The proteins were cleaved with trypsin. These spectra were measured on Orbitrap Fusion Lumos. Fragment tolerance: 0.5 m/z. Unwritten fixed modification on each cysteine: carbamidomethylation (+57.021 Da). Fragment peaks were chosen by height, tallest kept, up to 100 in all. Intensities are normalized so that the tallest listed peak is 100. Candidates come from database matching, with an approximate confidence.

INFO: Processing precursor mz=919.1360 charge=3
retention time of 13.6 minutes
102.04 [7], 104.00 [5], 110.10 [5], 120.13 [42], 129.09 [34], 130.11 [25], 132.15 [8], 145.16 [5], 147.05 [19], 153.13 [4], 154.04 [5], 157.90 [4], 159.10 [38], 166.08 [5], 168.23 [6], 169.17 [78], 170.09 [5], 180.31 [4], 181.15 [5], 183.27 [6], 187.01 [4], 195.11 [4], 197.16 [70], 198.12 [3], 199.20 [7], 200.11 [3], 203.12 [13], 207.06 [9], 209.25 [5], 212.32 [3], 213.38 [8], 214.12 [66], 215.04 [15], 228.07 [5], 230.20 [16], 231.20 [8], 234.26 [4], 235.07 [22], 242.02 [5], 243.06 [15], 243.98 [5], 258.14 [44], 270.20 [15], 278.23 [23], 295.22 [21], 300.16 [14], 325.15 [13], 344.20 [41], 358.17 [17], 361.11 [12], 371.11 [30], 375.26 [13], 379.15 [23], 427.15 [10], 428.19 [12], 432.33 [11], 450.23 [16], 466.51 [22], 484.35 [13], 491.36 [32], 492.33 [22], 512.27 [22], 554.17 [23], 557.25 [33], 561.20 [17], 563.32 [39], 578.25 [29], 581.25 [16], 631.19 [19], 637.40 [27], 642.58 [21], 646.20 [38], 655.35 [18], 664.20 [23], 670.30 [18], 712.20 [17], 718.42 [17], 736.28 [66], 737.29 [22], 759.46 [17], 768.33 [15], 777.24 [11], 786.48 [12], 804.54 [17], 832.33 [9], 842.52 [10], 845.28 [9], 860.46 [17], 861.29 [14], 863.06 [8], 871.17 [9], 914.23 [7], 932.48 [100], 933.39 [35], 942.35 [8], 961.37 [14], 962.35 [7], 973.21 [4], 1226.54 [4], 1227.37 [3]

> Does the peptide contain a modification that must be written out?
Yes. Present: oxidation on M17.

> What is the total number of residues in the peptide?
26 residues long.

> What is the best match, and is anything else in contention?
AGELWLPHGTVATPVFM[+15.9949]PVGTQATMK
Certainty: 99%
Runners-up: none close

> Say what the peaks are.
  147.05 y1
  278.23 y2
  379.15 y3
  450.23 y4
  578.25 y5
  736.28 y7
  932.48 y9
  1226.54 y11
  129.09 b2
  258.14 b3
  371.11 b4
  557.25 b5
  670.30 b6
  581.25 b11^2
  561.20 y5-17
  961.37 b9 or b18^2
  104.00 immonium M
  110.10 immonium H
  120.13 immonium F
  159.10 immonium W
  737.29 y7 isotope
  933.39 y9 isotope
  1227.37 y11 isotope

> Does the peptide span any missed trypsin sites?
No, none.